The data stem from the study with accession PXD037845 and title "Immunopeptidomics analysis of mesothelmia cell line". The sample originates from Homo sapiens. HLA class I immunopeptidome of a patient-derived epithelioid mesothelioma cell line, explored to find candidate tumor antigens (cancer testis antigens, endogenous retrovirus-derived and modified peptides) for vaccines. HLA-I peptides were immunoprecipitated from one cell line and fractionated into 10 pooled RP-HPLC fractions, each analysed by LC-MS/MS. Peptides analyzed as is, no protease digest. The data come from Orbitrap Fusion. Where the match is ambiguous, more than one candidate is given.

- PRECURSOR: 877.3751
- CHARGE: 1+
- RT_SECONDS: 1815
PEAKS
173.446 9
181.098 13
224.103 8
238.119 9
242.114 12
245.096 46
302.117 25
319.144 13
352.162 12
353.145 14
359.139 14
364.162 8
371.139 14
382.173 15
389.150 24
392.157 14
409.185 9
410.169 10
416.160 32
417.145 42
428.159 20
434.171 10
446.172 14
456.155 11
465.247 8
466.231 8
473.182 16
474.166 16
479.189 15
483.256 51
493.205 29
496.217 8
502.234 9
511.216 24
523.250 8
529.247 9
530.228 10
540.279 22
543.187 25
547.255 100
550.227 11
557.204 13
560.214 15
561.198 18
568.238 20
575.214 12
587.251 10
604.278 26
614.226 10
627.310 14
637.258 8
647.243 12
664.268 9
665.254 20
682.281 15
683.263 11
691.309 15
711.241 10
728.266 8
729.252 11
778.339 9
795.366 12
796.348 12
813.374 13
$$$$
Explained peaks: 224.10 -> SGP-H2O internal, 242.11 -> SGP internal, 302.12 -> GPM[Oxidation] internal, 359.14 -> GPM[Oxidation]G internal, 389.15 -> SGPM[Oxidation] internal, 410.17 -> b5-H2O, 416.16 -> PM[Oxidation]GN internal, 483.26 -> y5-CH4SO, 511.22 -> b6-CH4SO, 530.23 -> y5-NH3, 540.28 -> y6-CH4SO, 547.26 -> y5, 557.20 -> b6-H2O, 568.24 -> b7-CH4SO, 575.21 -> b6, 587.25 -> y6-NH3, 604.28 -> y6, 614.23 -> b7-H2O, 627.31 -> y7-CH4SO, 682.28 -> b8-CH4SO, 691.31 -> y7, 728.27 -> b8-H2O, 729.25 -> b8-NH3, 813.37 -> parent-CH4SO
Proposed peptide: GESGPM[Oxidation]GNI
P(correct): 99%
Competing matches: -
Formula: C34H56N10O15S; Monoisotopic mass: 876.3647 Da; Precursor mass error: +3.5 ppm; Intensity explained: 47%; From protein: Elongation factor 2 (EEF2, P13639); Organism: Homo sapiens; Order not fixed by the main ion series: G1-E2, P5-M6, G7-I9